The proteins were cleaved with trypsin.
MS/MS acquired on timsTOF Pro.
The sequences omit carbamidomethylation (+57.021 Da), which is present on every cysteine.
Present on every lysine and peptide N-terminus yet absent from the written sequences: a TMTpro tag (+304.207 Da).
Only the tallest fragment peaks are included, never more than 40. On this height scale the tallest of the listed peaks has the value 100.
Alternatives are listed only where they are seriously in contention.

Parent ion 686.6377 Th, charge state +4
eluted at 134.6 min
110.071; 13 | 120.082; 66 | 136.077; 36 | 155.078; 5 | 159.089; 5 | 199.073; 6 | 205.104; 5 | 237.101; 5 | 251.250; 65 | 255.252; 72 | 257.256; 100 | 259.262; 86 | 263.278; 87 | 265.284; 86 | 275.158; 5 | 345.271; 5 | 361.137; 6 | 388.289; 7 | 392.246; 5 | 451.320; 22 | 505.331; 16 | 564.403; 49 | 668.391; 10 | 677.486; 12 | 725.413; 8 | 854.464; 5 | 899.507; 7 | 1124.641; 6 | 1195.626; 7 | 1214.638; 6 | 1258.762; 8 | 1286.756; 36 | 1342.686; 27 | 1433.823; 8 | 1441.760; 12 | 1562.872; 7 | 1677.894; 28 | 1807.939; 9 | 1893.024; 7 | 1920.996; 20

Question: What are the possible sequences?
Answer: SIYGEKFENENFILK - 99%

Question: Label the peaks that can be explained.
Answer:
F immonium	120.082
y2	564.403
Y immonium	136.077
b6	1286.756
y1	451.320
b2	505.331
y3	677.486
b3	668.391
b4	725.413
a6	1258.762
b7	1433.823
b8	1562.872
b5	854.464
b1	392.246